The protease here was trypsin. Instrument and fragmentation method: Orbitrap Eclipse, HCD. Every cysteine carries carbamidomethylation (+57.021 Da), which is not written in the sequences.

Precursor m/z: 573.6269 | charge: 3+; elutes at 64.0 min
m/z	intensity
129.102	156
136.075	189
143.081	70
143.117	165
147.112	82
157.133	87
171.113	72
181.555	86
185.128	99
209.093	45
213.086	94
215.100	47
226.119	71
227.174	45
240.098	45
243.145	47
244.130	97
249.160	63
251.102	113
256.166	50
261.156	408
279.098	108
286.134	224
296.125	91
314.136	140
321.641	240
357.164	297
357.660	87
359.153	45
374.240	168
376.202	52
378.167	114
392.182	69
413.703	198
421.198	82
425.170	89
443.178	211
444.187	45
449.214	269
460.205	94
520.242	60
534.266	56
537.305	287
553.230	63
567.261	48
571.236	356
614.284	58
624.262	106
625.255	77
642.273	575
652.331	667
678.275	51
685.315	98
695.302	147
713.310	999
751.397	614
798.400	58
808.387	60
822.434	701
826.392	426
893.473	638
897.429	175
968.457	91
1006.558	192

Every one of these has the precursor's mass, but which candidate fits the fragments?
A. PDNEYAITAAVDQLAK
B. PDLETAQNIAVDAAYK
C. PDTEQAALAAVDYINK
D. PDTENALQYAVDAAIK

Result: C, PDTEQAALAAVDYINK. Matched b and y ions: 2 for A, 2 for B, 19 for C and 4 for D.

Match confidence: 99%
Fragment annotation:
| m/z | ion |
|---|---|
| 147.112 | y1 |
| 261.156 | y2 |
| 374.240 | y3 |
| 537.305 | y4 |
| 652.331 | y5 |
| 751.397 | y6 |
| 376.202 | y6^2 |
| 822.434 | y7 |
| 893.473 | y8 |
| 1006.558 | y9 |
| 213.086 | b2 |
| 314.136 | b3 |
| 443.178 | b4 |
| 571.236 | b5 |
| 642.273 | b6 |
| 713.310 | b7 |
| 826.392 | b8 |
| 897.429 | b9 |
| 968.457 | b10 |
| 129.102 | y1-H2O |
| 243.145 | y2-H2O |
| 244.130 | y2-NH3 |
| 296.125 | b3-H2O |
| 425.170 | b4-H2O |
| 553.230 | b5-H2O |
| 624.262 | b6-H2O |
| 695.302 | b7-H2O |
| 808.387 | b8-H2O |
| 685.315 | a7 |
| 798.400 | a8 |
| 143.081 | int AA |
| 143.117 | int AV-CO |
| 157.133 | int AL-CO |
| 171.113 | int AV |
| 185.128 | int AL |
| 215.100 | int VD |
| 251.102 | int DY-CO |
| 256.166 | int AAL |
| 279.098 | int DY |
| 378.167 | int VDY |
| 392.182 | int DYI |
| 136.075 | imm. Y |